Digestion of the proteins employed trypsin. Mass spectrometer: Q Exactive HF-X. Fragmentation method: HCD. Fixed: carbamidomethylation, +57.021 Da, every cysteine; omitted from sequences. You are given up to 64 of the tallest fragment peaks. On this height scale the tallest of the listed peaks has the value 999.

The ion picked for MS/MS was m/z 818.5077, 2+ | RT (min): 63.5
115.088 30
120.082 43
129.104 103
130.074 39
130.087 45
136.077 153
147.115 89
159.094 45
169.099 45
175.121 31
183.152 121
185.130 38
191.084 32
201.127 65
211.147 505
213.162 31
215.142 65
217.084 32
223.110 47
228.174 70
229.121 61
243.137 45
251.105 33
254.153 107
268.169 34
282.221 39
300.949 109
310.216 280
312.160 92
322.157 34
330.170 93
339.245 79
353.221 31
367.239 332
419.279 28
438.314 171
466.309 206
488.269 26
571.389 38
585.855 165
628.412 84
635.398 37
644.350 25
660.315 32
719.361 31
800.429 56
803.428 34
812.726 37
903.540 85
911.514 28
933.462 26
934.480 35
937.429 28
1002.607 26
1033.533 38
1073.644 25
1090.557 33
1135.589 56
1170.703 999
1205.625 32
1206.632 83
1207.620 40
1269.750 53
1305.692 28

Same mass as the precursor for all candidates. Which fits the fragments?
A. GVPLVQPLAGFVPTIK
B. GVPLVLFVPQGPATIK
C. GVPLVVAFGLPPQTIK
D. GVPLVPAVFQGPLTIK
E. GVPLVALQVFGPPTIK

Choice D (GVPLVPAVFQGPLTIK). In terms of matched b and y ions, the counts are 7 for A, 7 for B, 7 for C, 11 for D and 7 for E.

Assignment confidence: near certain
Identified fragments:
imm. F 120.082
a2 129.104
y1-NH3 130.087
y1 147.115
int PA 169.099
int PL-CO 183.152
int PL 211.147
int LV 213.162
int LT 215.142
b3 254.153
int VPA 268.169
int VPL 310.216
a4 339.245
b4 367.239
a5 438.314
b5 466.309
y5 571.389
y11(2+) 585.855
y6 628.412
y8 903.540
y9 1002.607
y10 1073.644
y11 1170.703